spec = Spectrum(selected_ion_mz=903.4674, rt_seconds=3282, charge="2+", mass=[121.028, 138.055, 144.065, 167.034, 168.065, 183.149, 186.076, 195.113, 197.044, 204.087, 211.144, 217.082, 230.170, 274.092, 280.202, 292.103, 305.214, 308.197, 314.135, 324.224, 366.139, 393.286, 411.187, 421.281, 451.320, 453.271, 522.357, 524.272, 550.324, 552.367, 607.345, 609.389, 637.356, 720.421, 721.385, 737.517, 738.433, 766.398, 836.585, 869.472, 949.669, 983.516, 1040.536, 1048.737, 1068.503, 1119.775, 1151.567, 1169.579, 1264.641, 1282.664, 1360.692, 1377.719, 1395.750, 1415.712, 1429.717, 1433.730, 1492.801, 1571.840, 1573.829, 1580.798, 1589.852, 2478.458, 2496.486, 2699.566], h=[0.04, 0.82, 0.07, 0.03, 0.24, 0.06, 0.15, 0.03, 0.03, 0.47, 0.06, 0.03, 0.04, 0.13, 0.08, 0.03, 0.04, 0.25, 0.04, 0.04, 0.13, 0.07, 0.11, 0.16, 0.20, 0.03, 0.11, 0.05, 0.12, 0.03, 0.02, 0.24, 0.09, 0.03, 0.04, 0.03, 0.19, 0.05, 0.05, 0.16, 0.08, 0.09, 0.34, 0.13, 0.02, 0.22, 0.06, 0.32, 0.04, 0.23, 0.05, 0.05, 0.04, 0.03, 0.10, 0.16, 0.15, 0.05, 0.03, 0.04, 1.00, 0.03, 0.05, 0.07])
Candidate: TDPPIIEGNMESAK[+304.2071] (high)
PTMs: a TMTpro tag on K14
Calculated mass: 1804.9202 Da
Error: +0.1 ppm
Cleavages seen: 12 of 13
Source protein: Contactin-1 (Cntn1, Q63198)
Position in protein: 656-669
Protein's organism: Rattus norvegicus
Neutral mass: 1804.920 Da
Order not fixed by the main ion series: T1-D2
Annotated peaks: 183.149 internal PI-CO, 195.113 internal PP, 211.144 internal PI, 217.082 b2, 305.214 tag ion, 308.197 internal PPI, 314.135 b3, 411.187 b4, 421.281 internal PPII, 451.320 y1, 453.271 internal PIIE, 522.357 y2, 524.272 b5, 550.324 internal PPIIE, 607.345 internal PPIIEG, 609.389 y3, 637.356 b6, 720.421 y4-H2O, 738.433 y4, 766.398 b7, 869.472 y5, 983.516 y6, 1040.536 y7, 1068.503 b10, 1151.567 y8-H2O, 1169.579 y8, 1282.664 y9, 1395.750 y10, 1492.801 y11, 1571.840 y12-H2O, 1589.852 y12

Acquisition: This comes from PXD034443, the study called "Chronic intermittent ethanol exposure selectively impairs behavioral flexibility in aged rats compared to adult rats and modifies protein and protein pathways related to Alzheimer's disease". Organism(s): Rattus norvegicus. Recorded for this sample: material: hippocampus; time: aged (70 weeks old at start); tmt mix: ethanol gavage and water gavage rats; fraction: 7. Cleaved with trypsin. Tandem mass spectra were obtained on Q Exactive HF.